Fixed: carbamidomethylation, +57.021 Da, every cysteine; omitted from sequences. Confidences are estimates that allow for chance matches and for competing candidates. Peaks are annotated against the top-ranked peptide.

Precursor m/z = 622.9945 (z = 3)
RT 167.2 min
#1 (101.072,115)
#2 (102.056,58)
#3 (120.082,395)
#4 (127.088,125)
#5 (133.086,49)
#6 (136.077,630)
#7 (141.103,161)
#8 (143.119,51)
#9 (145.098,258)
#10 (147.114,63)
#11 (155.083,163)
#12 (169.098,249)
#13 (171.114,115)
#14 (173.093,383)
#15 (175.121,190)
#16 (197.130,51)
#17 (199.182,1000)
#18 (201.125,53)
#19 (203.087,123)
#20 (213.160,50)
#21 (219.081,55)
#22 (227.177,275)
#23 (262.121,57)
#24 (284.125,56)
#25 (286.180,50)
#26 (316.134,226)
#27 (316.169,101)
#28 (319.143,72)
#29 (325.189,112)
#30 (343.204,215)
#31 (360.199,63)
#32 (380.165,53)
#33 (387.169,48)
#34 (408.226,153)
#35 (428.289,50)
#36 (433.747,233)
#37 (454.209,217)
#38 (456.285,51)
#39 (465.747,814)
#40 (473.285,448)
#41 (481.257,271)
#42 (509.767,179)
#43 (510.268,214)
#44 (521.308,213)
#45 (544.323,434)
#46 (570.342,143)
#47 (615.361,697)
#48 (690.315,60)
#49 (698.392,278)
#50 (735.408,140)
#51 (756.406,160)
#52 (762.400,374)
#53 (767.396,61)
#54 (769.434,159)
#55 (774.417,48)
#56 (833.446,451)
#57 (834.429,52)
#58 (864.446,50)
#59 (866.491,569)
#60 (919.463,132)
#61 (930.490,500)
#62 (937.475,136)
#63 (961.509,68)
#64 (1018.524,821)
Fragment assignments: immonium F (120.082) | immonium Y (136.077) | PA-CO internal (141.103) | LG-CO internal (143.119) | a(2)+ (145.098) | b(2)-H2O+ (155.083) | PA internal (169.098) | LG internal (171.114) | b(2)+ (173.093) | y(1)+ (175.121) | AM[Oxidation] internal (219.081) | GGF internal (262.121) | b(3)+ (286.180) | PAM[Oxidation] internal (316.134) | GGFG internal (319.143) | b(4)-H2O+ (325.189) | b(4)+ (343.204) | y(3)+ (360.199) | PAM[Oxidation]A internal (387.169) | a(5)+ (428.289) | y(9)-CH4SO++ (433.747) | b(5)+ (456.285) | y(9)++ (465.747) | y(4)+ (473.285) | y(5)+ (544.323) | y(6)+ (615.361) | b(9)-H2O+ (756.406) | y(7)+ (762.400) | y(8)-CH4SO+ (769.434) | b(9)+ (774.417) | y(8)+ (833.446) | y(9)-CH4SO+ (866.491) | b(10)-H2O+ (919.463) | y(9)+ (930.490) | b(10)+ (937.475)
Sequence: TALGIGGFGYPAM[Oxidation]AAINAR 0.99
Elemental formula: C83H131N23O24S
Calculated monoisotopic mass: 1865.9458 Da
Precursor mass error: +8.5 ppm
Intensity explained: 63%
Backbone bonds with an ion: 13 of 18
Protein: Protein disulfide-isomerase A6 (PDIA6, Q15084)
Position in protein: 347-365
Organism: Homo sapiens
Observed mass: 1865.962 Da
Residues whose order the peaks leave open: T1-A2, G6-G9, N17-A18

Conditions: The sample analysed here came from Homo sapiens. Spectra were acquired by HCD fragmentation.